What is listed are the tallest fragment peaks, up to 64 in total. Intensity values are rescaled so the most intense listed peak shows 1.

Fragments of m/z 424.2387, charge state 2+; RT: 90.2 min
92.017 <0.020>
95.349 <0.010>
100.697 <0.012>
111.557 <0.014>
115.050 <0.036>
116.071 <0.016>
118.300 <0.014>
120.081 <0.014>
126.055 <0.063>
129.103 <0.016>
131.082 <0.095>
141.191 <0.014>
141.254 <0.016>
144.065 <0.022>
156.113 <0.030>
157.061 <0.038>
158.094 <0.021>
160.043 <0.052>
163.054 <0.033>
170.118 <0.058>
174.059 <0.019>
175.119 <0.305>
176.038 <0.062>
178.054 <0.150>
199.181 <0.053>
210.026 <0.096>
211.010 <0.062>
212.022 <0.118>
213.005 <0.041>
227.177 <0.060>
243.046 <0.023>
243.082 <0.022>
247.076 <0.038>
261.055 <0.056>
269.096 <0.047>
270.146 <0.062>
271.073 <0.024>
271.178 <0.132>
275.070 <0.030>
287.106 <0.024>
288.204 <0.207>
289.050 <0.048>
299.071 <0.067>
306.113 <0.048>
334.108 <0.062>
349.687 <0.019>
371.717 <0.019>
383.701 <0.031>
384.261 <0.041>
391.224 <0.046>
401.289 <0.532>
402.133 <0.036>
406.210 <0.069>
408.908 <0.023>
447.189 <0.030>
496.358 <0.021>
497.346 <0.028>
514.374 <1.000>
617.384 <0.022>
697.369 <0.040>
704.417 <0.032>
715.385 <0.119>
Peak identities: 175.12 is y1 | 288.20 is y2 | 401.29 is y3 | 514.37 is y4 | 334.11 is b3 | 447.19 is b4 | 158.09 is y1-NH3 | 271.18 is y2-NH3 | 384.26 is y3-NH3 | 497.35 is y4-NH3 | 306.11 is a3 | 199.18 is int(IL-CO) | 227.18 is int(IL)
ID: M(ox)ADILLR
ID confidence: 0.95
Modified residues: oxidation on M1; Molecular formula: C36H66N10O11S; Calculated mass: 846.4633 Da; Precursor mass error: -0.6 ppm; Explained intensity: 55%; Protein: Protein VAC14 homolog (VAC14, Q08AM6); Species: Homo sapiens; Precursor neutral mass: 846.463 Da; Order taken from the database: M1-D3

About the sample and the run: The biological source of the sample is Homo sapiens. Conditions of this sample: strain: Huh7.5; material: hepatoma cells; treatment: transfected with eYFP-ATZ; extract: GFP-Trap pull-down of eYFP-ATZ. Digestion was done with trypsin. MS2 fragmentation method: HCD.